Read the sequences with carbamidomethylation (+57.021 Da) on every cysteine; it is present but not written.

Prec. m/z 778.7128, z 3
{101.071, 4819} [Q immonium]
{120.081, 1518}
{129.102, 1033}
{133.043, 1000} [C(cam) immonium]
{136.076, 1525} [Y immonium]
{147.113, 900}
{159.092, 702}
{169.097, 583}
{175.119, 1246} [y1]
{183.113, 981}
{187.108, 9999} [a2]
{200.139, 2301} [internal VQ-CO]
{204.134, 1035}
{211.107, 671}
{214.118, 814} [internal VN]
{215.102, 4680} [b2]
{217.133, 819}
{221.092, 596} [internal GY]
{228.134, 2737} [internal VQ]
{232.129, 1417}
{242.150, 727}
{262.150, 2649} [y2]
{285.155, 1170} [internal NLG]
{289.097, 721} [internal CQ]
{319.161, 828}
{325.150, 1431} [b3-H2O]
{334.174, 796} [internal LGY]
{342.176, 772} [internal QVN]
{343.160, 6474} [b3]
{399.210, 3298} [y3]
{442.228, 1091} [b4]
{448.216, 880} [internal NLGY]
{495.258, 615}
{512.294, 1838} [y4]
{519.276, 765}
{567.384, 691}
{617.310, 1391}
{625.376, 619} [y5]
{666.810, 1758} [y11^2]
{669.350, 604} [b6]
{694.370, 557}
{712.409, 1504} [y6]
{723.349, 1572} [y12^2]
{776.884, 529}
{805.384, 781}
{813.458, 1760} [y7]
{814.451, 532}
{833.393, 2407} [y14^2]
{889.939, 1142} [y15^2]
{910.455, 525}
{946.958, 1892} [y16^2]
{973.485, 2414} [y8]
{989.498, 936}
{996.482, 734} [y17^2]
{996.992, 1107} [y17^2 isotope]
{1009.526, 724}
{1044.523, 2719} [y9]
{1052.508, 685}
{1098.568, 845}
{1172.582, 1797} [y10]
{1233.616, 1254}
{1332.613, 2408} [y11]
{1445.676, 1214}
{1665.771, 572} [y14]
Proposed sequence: DVQVNLGYLCQACTSLLHSR
How sure: 99%
PTMs: only the fixed ones; Chemical formula: C98H160N30O32S2; Precursor mass error: -3.9 ppm; Cleavages seen: 17 of 19; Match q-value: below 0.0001; Protein's organism: Mus musculus; Measured neutral mass: 2333.117 Da

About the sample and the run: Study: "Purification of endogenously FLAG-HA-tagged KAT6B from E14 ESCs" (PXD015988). The sample originates from Mus musculus. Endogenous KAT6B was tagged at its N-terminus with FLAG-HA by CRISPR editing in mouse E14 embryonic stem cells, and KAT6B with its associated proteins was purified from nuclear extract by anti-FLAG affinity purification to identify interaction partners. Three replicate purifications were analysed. Conditions of this sample: strain: E14 embryonic stem cells; material: nuclear extract; genotype: endogenous N-terminal FLAG-HA-tagged Kat6b; treatment: FLAG affinity purification, bait KAT6B; extract: anti-FLAG pull-down eluate, in-gel trypsin digest. The protein sample was treated with trypsin for digestion. Mass spectrometer: Orbitrap Fusion Lumos. Fragmentation method: HCD.